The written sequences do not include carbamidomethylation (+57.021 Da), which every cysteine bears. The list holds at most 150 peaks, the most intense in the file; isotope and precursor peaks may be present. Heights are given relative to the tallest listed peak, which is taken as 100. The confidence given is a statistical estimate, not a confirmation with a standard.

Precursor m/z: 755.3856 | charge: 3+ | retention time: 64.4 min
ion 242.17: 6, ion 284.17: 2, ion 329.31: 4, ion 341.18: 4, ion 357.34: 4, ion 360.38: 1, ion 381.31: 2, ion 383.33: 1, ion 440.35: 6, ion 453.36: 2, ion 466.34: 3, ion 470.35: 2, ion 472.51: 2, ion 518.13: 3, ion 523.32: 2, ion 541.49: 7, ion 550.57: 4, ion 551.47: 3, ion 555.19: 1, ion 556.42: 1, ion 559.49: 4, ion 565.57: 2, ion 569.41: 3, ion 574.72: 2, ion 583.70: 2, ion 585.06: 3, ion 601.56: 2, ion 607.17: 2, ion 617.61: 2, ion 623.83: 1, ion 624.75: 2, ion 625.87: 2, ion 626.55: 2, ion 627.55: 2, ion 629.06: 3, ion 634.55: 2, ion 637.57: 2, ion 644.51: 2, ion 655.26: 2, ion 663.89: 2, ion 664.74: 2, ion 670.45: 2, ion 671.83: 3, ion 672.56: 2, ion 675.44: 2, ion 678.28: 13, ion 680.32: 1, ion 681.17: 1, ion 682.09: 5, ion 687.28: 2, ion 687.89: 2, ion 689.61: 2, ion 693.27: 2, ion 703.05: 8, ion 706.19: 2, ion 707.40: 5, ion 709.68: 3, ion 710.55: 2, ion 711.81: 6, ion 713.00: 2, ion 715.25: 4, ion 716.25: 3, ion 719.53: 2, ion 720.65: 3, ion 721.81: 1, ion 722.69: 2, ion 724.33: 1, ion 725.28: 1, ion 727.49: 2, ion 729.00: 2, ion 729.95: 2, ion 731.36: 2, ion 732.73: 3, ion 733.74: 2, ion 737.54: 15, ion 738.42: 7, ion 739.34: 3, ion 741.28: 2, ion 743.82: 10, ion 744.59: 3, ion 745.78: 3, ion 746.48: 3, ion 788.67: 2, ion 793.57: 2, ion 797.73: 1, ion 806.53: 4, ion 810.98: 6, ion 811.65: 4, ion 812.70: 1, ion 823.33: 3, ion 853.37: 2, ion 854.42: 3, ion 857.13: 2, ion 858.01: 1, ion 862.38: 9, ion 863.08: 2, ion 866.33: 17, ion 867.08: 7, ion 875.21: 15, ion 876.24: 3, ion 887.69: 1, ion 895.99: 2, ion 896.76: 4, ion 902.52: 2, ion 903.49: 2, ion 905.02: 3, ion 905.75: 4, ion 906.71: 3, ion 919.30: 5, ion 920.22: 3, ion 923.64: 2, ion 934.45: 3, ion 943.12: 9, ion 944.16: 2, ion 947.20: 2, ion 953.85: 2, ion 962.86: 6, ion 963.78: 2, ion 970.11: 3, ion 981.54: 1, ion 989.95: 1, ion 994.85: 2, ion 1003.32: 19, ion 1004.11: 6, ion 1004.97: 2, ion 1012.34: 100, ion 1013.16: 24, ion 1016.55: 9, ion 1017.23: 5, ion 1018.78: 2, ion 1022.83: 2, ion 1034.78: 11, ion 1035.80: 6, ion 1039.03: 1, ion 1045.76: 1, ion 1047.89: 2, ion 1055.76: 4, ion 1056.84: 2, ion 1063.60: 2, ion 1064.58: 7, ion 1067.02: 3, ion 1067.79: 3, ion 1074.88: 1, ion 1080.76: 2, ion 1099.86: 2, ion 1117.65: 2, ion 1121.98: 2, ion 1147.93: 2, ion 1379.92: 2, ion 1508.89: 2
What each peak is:
y2	242.17
y3	357.34
y9++	518.13
y5	541.49
b9++	559.49
y17+++	678.28
y12++	682.09
y6	707.40
y13-H2O++	737.54
y13++	746.48
y7	806.53
b14++	862.38
y15-H2O++	866.33
y15++	875.21
y8	905.75
y8 isotope	906.71
y16++	943.12
b17-H2O++	1003.32
b17++	1012.34
b8	1016.55
y9	1034.78
y9 isotope	1035.80
b18++	1055.76
b9	1117.65
Matches:
1. MTFK[Label:13C(6)15N(2)]QEENTIEVVR[Label:13C(6)15N(4)]PSDSK[Label:13C(6)15N(2)]	high
Modified residues: a heavy SILAC label on K4, a heavy SILAC label on R14 and a heavy SILAC label on K19
Elemental formula: C77[13C]18H156N18[15N]8O34S
Bond coverage: 15 of 18
Taxon: Staphylococcus aureus
Neutral mass: 2263.135 Da
Order taken from the database: M1-T2, Q5-E6, P15-S16

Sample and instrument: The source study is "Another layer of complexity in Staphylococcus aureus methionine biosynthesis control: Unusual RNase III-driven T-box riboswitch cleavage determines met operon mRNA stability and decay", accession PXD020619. Source organism: Staphylococcus aureus subsp. aureus str. Newman. The study examines how a T-box riboswitch and RNase III/RNase J-mediated RNA decay control the methionine biosynthesis operon metICFE-mdh in Staphylococcus aureus. For proteomics, bacteria grown in chemically defined medium without methionine were given methionine and sampled over time, both for label-free protein quantification and for protein half-life determination by a SILAC-style heavy/light arginine and lysine medium switch. Peptides were produced with trypsin as the protease. The spectra were recorded with CID fragmentation. MS2 resolution: low (0.5 m/z tolerance).